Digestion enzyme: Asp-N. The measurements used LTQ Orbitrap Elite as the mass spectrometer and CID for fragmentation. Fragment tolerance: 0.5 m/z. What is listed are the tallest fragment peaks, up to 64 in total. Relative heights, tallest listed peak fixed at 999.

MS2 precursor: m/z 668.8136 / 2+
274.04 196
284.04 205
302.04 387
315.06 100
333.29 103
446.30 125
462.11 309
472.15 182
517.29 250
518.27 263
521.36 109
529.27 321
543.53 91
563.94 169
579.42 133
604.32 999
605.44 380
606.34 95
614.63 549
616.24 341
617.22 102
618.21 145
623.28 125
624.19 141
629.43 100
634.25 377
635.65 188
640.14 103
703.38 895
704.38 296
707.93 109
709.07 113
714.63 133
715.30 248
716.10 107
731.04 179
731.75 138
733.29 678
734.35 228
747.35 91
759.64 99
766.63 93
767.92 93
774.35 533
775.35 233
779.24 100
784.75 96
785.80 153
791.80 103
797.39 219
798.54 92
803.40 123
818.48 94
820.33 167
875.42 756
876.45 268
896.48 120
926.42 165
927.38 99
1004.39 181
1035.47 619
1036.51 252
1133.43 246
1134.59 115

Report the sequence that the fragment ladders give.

Precursor neutral mass is 1335.613 Da (m/z 668.8136, charge state 2+).

y series (read from the C-terminus; start 19.018, water plus a proton):
y 333.29: +314.27 = a gap consistent with K/Q + W
y 446.30: +113.01 = L/I
y 517.29: +70.99 = A
y 604.32: +87.03 = S
y 703.38: +99.06 = V
y 774.35: +70.97 = A
y 875.42: +101.07 = T
y 1035.47: +160.05 = C(+57.02)
Delta mass, final y ion to intact peptide (MH+): 301.15 = a gap consistent with D + W

For the b series, read from the N-terminus and start from a proton (1.007):
b2 302.04: +301.03 = a gap consistent with D + W
b3 462.11: +160.07 = C(+57.02)
b5 634.25: +172.14 = a gap consistent with A + T, or D + G
b6 733.29: +99.04 = V
b7 820.33: +87.04 = S
b9 1004.39: +184.06 = a gap consistent with A + L/I, or P + S
b10 1133.43: +129.04 = E
How far from the last b ion to MH+ minus water? 185.18 = a gap consistent with A + N, or G + K/Q

Together the steps give <301.03>C[+57.0215]TAVSALE<185.18>, with each open stretch written as its mass. L is written for L/I.

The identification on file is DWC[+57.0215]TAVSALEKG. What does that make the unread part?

- DW: calculated 301.106, observed 301.03
- KG: calculated 185.116, observed 185.18
Calculated mass 1335.613 Da; observed 1335.613 Da.

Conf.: very strong, 99%
Annotated peaks:
- y3, 333.29
- y4, 446.30
- y5, 517.29
- y6, 604.32
- y7, 703.38
- y8, 774.35
- y9, 875.42
- y10, 1035.47
- y10++, 518.27
- b2, 302.04
- b3, 462.11
- b5, 634.25
- b6, 733.29
- b7, 820.33
- b9, 1004.39
- b10, 1133.43
- b2-H2O, 284.04
- b5-H2O, 616.24
- b6-H2O, 715.30
- a2, 274.04
- y6 isotope, 605.44
- b5-H2O isotope, 617.22
- y7 isotope, 704.38
- b6-H2O isotope, 716.10
- b6 isotope, 734.35
- y8 isotope, 775.35
- y9 isotope, 876.45
- y10 isotope, 1036.51
- b10 isotope, 1134.59